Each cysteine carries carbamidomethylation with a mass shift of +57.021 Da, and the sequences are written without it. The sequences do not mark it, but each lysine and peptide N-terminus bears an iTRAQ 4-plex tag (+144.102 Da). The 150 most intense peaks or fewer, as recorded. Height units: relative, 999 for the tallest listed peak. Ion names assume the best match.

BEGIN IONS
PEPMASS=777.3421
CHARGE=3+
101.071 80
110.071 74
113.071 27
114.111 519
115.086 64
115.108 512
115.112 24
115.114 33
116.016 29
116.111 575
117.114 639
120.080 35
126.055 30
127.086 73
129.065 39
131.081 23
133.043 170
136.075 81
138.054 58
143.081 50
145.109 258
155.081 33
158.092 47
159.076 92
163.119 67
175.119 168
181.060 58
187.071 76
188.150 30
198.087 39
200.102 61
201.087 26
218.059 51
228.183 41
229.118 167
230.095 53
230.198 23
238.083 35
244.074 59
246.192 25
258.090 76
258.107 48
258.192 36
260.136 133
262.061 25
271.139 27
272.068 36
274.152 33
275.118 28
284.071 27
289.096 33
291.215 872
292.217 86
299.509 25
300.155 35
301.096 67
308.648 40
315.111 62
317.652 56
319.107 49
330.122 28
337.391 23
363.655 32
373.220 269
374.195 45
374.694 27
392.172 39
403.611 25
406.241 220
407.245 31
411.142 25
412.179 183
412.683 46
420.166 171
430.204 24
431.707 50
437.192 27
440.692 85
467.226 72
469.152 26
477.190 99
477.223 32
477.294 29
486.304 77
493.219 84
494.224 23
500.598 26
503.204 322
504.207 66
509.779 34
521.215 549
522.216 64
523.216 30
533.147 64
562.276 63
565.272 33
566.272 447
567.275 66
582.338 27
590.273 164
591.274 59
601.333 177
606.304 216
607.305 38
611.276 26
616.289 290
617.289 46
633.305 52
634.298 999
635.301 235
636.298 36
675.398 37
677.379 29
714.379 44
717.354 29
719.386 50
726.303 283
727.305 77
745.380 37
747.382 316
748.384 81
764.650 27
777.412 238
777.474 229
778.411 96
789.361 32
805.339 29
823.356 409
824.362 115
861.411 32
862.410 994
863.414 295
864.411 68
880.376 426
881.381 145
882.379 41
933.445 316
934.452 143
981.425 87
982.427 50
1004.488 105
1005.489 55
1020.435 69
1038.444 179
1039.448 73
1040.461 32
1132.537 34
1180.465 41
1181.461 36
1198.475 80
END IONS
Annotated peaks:
  291.215 y1 +K
  406.241 y2 +D
  566.272 y3 +C
  726.303 y4 +C
  363.655 y4^2+
  823.356 y5 +P
  412.179 y5^2+
  880.376 y6 +G
  440.692 y6^2+
  981.425 y7 +T
  1038.444 y8 +G
  1198.475 y9 +C
  260.136 b1 +D
  420.166 b2 +C
  521.215 b3 +T
  634.298 b4 +L
  747.382 b5 +I
  862.410 b6 +D
  933.445 b7 +A
  1004.488 b8 +A
  1132.537 b9 +Q
  805.339 y5-H2O
  1020.435 y8-H2O
  1180.465 y9-H2O
  503.204 b3-H2O
  616.289 b4-H2O
  392.172 a2
  493.219 a3
  606.304 a4
  719.386 a5
  115.086 int(AA-CO)
  127.086 int(GP-CO)
  131.081 int(GT-CO)
  143.081 int(AA)
  155.081 int(GP)
  159.076 int(GT)
  187.071 int(DA)
  200.102 int(AQ)
  218.059 int(CG)
  229.118 int(ID)
  230.095 int(PC-CO)
  258.090 int(PC)
  258.107 int(DAA)
  271.139 int(AAQ)
  289.096 int(QC)
  300.155 int(IDA)
  301.096 int(CGT-H2O)
  315.111 int(GPC)
  319.107 int(CGT)
  533.147 int(PCCD)
  101.071 Q immonium
  133.043 C(cam) immonium
  145.109 whole tag
  114.111 reporter ion
  115.108 reporter ion
  115.112 reporter ion
  115.114 reporter ion
  116.111 reporter ion
  117.114 reporter ion
  292.217 y1 isotope
  407.245 y2 isotope
  412.683 y5^2+ isotope
  494.224 a3 isotope
  504.207 b3-H2O isotope
  522.216 b3 isotope
  523.216 b3 2nd isotope
  567.275 y3 isotope
  607.305 a4 isotope
  617.289 b4-H2O isotope
  635.301 b4 isotope
  727.305 y4 isotope
  748.384 b5 isotope
  824.362 y5 isotope
  863.414 b6 isotope
  864.411 b6 2nd isotope
  881.381 y6 isotope
  882.379 y6 2nd isotope
  934.452 b7 isotope
  982.427 y7 isotope
  1005.489 b8 isotope
  1039.448 y8 isotope
  1181.461 y9-H2O isotope
Assignment: DCTLIDAAQCGTGPCCDK
Estimated probability: 0.99
Other possibilities: none found
Explained intensity: 79%
Cleavages seen: 17 of 17
Protein match: A disintegrin and metallopeptidase domain 3 (Adam3, F8VQ03)
Protein's organism: Mus musculus
Neutral mass: 2329.004 Da

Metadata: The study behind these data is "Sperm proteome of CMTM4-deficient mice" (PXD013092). Sampled organism(s): Mus musculus. Recorded for this sample: material: sperm; itraq mix: Cmtm4 knockout and wild type. Protease used: trypsin. What were the spectra measured on? Q Exactive.